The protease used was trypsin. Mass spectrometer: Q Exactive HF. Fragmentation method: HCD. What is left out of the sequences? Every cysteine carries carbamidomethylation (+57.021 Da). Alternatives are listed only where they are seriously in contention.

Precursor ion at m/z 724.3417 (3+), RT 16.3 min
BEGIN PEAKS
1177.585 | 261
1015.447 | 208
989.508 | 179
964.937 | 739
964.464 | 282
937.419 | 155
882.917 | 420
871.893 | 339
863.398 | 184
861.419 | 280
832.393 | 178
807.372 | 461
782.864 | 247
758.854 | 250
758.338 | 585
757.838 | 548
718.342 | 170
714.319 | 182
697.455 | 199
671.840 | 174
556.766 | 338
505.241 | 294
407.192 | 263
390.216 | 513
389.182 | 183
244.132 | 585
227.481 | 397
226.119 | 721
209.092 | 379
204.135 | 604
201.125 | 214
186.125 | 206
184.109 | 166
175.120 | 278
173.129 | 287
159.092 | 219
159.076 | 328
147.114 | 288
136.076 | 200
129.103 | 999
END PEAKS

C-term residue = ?
Lysine, K.

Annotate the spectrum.
- 129.103: y1-H2O
- 136.076: Y immonium
- 147.114: y1
- 159.092: W immonium
- 173.129: internal TV-CO
- 186.125: y2-H2O
- 201.125: internal TV
- 204.135: y2
- 226.119: b2-H2O
- 244.132: b2
- 389.182: b3-H2O
- 390.216: y3
- 407.192: b3
- 505.241: y4
- 718.342: y12++
- 782.864: y13++
- 832.393: y14++
- 861.419: y7
- 882.917: y15++
- 964.464: y16++
- 989.508: y8
- 1177.585: y10

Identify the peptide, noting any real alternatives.
DKYTVEEESTKDQIDWGK
ID confidence: almost certain

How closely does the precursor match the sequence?
We calculate m/z 724.3428, so the error is -1.5 ppm.

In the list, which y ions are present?
y1, y2, y3, y4, y7, y8, y10, y12, y13, y14, y15 and y16.

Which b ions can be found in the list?
b2 and b3.

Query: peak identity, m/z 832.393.
m/z 832.393 represents y14++, namely the last 14 residues (VEEESTKDQIDWGK), charge 2+.